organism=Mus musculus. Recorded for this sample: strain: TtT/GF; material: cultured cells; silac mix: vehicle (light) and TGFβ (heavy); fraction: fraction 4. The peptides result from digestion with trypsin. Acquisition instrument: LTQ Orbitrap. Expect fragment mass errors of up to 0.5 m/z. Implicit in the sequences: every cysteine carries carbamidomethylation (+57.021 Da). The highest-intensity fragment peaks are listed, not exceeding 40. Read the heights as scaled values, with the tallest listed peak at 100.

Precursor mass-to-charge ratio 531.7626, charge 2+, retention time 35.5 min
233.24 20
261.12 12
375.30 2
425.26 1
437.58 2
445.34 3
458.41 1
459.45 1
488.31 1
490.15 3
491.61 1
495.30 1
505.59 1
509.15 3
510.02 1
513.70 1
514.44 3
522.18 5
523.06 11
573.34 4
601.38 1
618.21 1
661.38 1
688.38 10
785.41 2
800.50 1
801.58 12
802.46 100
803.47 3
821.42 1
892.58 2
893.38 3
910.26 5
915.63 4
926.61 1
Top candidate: FINDQYEK[Label:13C(6)] 99%
Modified residues: a heavy SILAC label on K8 | Formula: C42[13C]6H69N11O16 | Monoisotopic mass: 1061.5125 Da | Intensity explained: 79% | Cleavages seen: 6 of 7 | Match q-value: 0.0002 | Precursor neutral mass: 1061.511 Da
Marked peaks: 802.46 is y6, 233.24 is a2, 261.12 is b2, 523.06 is p-H2O++, 688.38 is y5, 910.26 is b7, 573.34 is y4, 915.63 is y7, 803.47 is y6 isotope, 490.15 is b4, 893.38 is b7-NH3, 445.34 is y3, 375.30 is b3